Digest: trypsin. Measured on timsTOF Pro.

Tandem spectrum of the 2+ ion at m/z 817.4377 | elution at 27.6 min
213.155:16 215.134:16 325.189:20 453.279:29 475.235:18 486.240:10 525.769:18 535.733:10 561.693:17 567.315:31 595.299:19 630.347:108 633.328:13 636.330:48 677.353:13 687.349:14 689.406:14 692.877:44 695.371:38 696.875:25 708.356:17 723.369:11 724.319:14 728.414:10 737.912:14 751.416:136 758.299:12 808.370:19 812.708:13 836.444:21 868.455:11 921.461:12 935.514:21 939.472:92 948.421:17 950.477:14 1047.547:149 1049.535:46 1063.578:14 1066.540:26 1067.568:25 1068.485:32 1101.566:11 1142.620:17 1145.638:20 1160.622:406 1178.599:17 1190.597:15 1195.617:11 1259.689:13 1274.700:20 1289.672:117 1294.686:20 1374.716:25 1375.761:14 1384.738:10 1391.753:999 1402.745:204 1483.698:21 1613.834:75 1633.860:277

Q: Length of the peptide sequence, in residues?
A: A total of 15 residues.

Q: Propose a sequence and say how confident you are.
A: EIPVQKPGPDEVLVN (99%)

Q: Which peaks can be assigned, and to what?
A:
215.134: a2
453.279: internal PVQK
525.769: y10-NH3(2+)
567.315: b5
636.330: b12-H2O(2+)
692.877: b13-H2O(2+)
751.416: b14(2+)
921.461: y9-H2O
939.472: y9
1067.568: y10
1178.599: y11-NH3
1190.597: b11
1195.617: y11
1289.672: b12
1294.686: y12
1374.716: y13-NH3
1384.738: b13-H2O
1391.753: y13
1402.745: b13
1633.860: prec

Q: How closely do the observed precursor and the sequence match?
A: A theoretical m/z of 817.4434 puts the error at -7.0 ppm.